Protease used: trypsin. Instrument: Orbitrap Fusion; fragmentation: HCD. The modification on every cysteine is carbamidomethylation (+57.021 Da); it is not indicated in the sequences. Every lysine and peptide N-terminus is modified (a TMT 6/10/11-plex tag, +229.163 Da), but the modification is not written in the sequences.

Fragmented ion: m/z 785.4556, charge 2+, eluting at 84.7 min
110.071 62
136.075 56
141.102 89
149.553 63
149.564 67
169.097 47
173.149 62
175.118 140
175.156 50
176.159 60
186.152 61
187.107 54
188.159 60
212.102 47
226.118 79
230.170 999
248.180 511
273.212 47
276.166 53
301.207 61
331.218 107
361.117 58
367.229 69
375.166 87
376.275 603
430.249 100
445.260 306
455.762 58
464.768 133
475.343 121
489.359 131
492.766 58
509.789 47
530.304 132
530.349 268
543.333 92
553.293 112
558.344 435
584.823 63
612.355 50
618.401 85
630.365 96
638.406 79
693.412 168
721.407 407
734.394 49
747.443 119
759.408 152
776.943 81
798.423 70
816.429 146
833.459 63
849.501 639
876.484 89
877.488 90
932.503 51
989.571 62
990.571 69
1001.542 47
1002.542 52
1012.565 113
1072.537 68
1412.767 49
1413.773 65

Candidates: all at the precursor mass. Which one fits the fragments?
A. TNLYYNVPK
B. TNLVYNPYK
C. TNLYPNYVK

TNLYPNYVK (C). Tally of matched b and y ions: 7 for A, 5 for B and 10 for C.

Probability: 99%
Interpreted peaks: 136.075 imm. Y, 230.170 whole tag, 331.218 b1, 375.166 int YPN, 376.275 y1, 445.260 b2, 475.343 y2, 530.349 a3, 558.344 b3, 638.406 y3, 693.412 a4, 721.407 b4, 776.943 p-NH3 2+, 849.501 y5, 932.503 b6, 1012.565 y6